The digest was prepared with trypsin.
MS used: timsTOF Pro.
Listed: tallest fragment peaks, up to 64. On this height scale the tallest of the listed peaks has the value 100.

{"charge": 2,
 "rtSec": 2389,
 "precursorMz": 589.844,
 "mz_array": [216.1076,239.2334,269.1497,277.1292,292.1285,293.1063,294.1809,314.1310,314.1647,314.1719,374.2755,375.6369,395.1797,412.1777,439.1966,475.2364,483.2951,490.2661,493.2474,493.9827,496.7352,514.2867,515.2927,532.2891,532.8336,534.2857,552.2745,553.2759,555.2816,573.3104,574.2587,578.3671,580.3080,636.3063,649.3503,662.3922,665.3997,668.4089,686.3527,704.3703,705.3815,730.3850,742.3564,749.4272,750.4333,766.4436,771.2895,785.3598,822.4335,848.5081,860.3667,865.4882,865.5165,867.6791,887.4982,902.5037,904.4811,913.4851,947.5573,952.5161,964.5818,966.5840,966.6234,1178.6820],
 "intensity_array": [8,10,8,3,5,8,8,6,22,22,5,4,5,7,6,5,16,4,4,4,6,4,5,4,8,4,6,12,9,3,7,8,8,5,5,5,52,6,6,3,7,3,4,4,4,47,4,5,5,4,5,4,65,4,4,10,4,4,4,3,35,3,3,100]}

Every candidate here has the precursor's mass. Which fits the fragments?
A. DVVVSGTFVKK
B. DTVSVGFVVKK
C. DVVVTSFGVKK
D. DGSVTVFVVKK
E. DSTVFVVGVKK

It is C, DVVVTSFGVKK. Count of matched b and y ions: 6 for A, 2 for B, 9 for C, 2 for D and 2 for E.

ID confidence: 99%
Interpreted peaks: SFG internal 292.1285, b(3) 314.1719, y(3) 374.2755, b(5) 514.2867, y(5) 578.3671, y(6) 665.3997, b(7)-H2O 730.3850, y(7)-NH3 749.4272, y(7) 766.4436, y(8) 865.5165, b(9) 904.4811, y(9)-NH3 947.5573, y(9) 964.5818, prec 1178.6820